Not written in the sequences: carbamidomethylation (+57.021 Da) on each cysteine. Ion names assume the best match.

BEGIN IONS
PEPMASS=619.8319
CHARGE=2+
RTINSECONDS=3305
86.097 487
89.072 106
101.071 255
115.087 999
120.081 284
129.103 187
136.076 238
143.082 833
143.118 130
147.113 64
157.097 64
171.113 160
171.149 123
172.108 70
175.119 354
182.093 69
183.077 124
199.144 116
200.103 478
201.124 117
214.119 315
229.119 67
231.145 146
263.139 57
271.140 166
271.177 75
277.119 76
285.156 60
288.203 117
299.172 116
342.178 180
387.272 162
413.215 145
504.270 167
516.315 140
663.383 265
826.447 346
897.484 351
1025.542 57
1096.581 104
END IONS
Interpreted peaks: {"175.119": "y1+ +R", "288.203": "y2+ +L", "387.272": "y3+ +V", "516.315": "y4+ +E", "663.383": "y5+ +F", "826.447": "y6+ +Y", "897.484": "y7+ +A", "1025.542": "y8+ +Q", "1096.581": "y9+ +A", "143.082": "b1+ +(carb)-V", "214.119": "b2+ +A", "342.178": "b3+ +Q", "413.215": "b4+ +A", "271.177": "y2-NH3+", "504.270": "y8-H2O++", "115.087": "a1+", "172.108": "int(AQ-CO)", "200.103": "int(AQ)", "201.124": "int(EV-CO)", "229.119": "int(EV)", "271.140": "int(AQA)", "277.119": "int(FE)", "86.097": "L/I immonium", "101.071": "Q immonium", "120.081": "F immonium", "136.076": "Y immonium"}
Peptide: (carb)-VAQAYFEVLR
Conf.: 0.90
Formula: C57H87N15O16
Monoisotopic mass: 1237.6455 Da
Precursor error: +3.0 ppm
Share of listed intensity explained: 82%
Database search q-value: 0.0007
From protein: Outer membrane protein TolC (tolC, A0AAW4AV72)
Residues: 129-138
Neutral mass: 1237.649 Da

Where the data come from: The sample was prepared from Vibrio anguillarum. The study examines how the fish pathogen Vibrio anguillarum adapts its proteome to conditions mimicking vibriosis: growth phase, oxidative stress, iron limitation and exposure to salmon serum (complement). Cell pellets and secretomes were profiled by label-free proteomics. Digestion enzyme: trypsin. The instrument was Q Exactive, and the fragmentation method was HCD.